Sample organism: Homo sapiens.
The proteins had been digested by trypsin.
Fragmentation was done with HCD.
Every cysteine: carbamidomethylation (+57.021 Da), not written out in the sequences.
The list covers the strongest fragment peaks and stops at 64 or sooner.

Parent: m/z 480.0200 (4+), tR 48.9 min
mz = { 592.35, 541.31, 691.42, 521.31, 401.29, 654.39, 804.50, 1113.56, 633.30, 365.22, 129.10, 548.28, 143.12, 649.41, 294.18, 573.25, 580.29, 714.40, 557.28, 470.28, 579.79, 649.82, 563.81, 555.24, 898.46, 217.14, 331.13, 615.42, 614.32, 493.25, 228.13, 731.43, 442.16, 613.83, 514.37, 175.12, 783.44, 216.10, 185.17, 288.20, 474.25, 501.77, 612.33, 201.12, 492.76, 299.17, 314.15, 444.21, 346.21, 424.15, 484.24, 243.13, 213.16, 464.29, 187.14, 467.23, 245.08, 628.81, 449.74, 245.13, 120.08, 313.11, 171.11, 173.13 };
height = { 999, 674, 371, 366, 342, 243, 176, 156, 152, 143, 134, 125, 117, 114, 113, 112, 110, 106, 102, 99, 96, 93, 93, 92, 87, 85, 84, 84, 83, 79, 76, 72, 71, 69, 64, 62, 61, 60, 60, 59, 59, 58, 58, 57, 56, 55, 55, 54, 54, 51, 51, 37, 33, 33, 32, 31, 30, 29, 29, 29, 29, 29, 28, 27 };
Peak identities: y2 (294.18), y3 (365.22), y4 (464.29), y5 (521.31), y6 (592.35), y7 (691.42), y7++ (346.21), y8 (804.50), b5 (470.28), b6 (541.31), b7 (654.39), b8 (783.44), b9 (898.46), b9++ (449.74), b10++ (493.25), b11 (1113.56), b11++ (557.28), b12++ (613.83), y1-H2O (129.10), b10-H2O++ (484.24), b11-H2O++ (548.28), VA-CO internal (143.12), VA internal (171.11), LV-CO internal (185.17), LV internal (213.16), SQ internal (216.10), VQ internal (228.13), LE internal (243.13), ED internal (245.08), GGAL internal (299.17), DSQ-H2O internal (313.11), QGGA internal (314.15), DSQ internal (331.13), DSQL internal (444.21), Imm-F (120.08), b12++ isotope (614.32)
Best match: KVQGGALEDSQLVAGVAFK [0.99]
Modifications: none
Formula: C85H141N23O27
Theoretical neutral mass: 1916.0367 Da
Precursor mass error: +7.4 ppm
Matched intensity: 69%
Protein: T-complex protein 1 subunit eta (CCT7, Q99832)
Order not shown by the fragments: K1-G5, F18-K19